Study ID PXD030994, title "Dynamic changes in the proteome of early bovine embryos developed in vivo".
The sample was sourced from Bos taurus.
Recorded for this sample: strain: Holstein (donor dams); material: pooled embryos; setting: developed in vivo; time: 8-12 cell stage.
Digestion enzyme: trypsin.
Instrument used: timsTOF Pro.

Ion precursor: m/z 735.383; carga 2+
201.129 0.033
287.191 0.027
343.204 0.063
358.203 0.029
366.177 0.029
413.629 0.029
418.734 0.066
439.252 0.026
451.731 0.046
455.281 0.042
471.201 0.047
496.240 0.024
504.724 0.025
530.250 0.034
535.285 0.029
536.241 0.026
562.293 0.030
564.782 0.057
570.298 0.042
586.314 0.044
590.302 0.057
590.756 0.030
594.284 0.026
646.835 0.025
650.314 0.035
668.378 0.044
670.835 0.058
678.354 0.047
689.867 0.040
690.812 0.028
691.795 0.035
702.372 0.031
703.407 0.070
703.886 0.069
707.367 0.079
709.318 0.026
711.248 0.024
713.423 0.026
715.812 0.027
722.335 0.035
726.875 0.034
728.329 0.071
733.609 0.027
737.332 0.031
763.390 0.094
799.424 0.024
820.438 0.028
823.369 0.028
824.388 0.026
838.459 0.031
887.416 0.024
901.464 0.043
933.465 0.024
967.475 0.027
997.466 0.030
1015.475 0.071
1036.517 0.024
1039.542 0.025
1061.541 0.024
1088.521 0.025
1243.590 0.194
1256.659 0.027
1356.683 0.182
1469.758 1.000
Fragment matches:
y4-CH4SO	358.203
b4	455.281
y5	535.285
y10^2	564.782
b5	570.298
y6-CH4SO	586.314
y6	650.314
b6	707.367
precursor-NH3^2	726.875
y7	763.390
b7	820.438
y9-H2O	997.466
y9	1015.475
y11	1243.590
y12	1356.683
precursor	1469.758
Top hit: ILDIDHIDLAM[Oxidation]GK [99%]
Calculated mass: 1468.7596 Da
Intensity explained: 54%
Bonds covered: 8 of 12
Residues whose order the peaks leave open: L9-K13